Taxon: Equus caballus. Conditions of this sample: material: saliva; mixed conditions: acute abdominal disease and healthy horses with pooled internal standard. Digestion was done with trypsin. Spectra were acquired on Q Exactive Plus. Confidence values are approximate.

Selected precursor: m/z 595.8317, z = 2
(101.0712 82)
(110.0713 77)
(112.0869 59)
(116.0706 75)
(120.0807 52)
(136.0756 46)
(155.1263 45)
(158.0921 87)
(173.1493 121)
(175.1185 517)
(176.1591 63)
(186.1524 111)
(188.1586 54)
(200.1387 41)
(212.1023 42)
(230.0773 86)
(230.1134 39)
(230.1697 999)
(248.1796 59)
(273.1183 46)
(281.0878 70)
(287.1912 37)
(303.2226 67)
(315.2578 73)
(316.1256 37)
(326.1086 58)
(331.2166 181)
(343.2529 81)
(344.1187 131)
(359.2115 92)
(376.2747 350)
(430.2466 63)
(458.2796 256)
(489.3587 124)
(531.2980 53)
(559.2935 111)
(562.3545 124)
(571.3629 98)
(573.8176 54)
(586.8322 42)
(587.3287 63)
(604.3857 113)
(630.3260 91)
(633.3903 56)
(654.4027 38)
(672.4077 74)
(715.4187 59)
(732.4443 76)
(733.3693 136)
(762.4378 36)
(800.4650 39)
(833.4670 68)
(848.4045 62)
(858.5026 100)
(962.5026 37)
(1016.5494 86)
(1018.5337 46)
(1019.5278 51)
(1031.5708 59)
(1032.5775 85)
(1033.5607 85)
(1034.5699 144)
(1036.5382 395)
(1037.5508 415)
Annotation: y1 175.1185, y6 733.3693, y7 848.4045, b1 343.2529, b2 458.2796, b3 571.3629, b4 672.4077, b5 800.4650, b7 1016.5494, y1-NH3 158.0921, y2-NH3 273.1183, b4-H2O 654.4027, a1 315.2578, p-H2O 2+ 586.8322, p-NH3 2+ 587.3287, imm. Q 101.0712, imm. R-NH3 112.0869, cleaved tag 230.1697
Peptide matches:
1. (+229.16)-IDLTQTDR | 99%
Elemental formula: C47[13C]4H88N13[15N]O18 | Monoisotopic mass: 1189.6506 Da | Mass error: -1.4 ppm | Share of listed intensity explained: 39% | Backbone bonds with an ion: 6 of 7 | Observed mass: 1189.649 Da | Termini: one end was not made by the enzyme | Order not shown by the fragments: T6-D7